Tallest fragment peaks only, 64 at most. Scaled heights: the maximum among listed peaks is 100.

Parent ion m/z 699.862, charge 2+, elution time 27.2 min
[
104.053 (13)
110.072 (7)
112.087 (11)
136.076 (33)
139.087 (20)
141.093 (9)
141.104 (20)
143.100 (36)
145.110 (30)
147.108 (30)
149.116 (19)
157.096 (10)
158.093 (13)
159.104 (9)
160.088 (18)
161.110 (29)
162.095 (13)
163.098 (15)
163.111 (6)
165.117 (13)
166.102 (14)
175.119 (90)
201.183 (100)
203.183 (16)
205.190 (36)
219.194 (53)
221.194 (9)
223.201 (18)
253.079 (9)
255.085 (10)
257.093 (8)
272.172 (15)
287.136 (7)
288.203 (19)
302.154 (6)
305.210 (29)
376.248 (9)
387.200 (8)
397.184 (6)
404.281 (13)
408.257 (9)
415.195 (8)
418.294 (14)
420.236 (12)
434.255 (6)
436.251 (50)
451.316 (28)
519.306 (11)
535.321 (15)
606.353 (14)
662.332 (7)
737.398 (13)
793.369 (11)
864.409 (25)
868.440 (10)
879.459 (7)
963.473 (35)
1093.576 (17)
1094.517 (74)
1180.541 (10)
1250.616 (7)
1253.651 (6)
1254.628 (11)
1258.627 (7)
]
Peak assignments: 104.05 -> immonium M; 112.09 -> immonium R-NH3; 158.09 -> y1-NH3; 175.12 -> y1; 287.14 -> y2-NH3; 302.15 -> VAM internal; 305.21 -> cleaved tag; 397.18 -> y6 2+; 408.26 -> a1; 415.20 -> y3-NH3; 436.25 -> b1; 535.32 -> b2; 606.35 -> b3; 662.33 -> y5; 737.40 -> b4; 793.37 -> y6; 864.41 -> y7; 868.44 -> b5; 963.47 -> y8
What it could be:
  [+304.2054]-MVAMMVQER - near certain, 99%
Elemental formula: C51[13C]7H103N16[15N]O16S3; Bond coverage: 6 of 8; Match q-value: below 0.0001; Source protein: aldehyde dehydrogenase (NAD(+)) (A0A3Q1GXP3); Protein positions: 260-268; Protein's organism: Acanthochromis polyacanthus; Precursor neutral mass: 1397.709 Da; Order not fixed by the main ion series: V6-E8

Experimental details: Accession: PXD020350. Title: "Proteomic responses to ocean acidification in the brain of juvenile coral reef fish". The sample is from Acanthochromis polyacanthus. Whole brain proteins from AllPrep flow-through, acetone precipitated, urea lysis, trypsin digestion, Sep-Pak desalting, iTRAQ 8-plex labelling of pooled samples, SCX fractionation into 15 fractions, nanoLC-MS/MS on Q Exactive HF, positive mode, top-10 HCD, three technical replicates. Experimental condition: material: whole brain; time: juvenile, 5 weeks old; extract: protein, tryptic peptides, SCX fractionated; mixed channels: control and elevated CO2 (short-term, long-term, inter-generational) for sensitive and tolerant parental phenotypes. Digest: trypsin. The measurements were made on Q Exactive HF.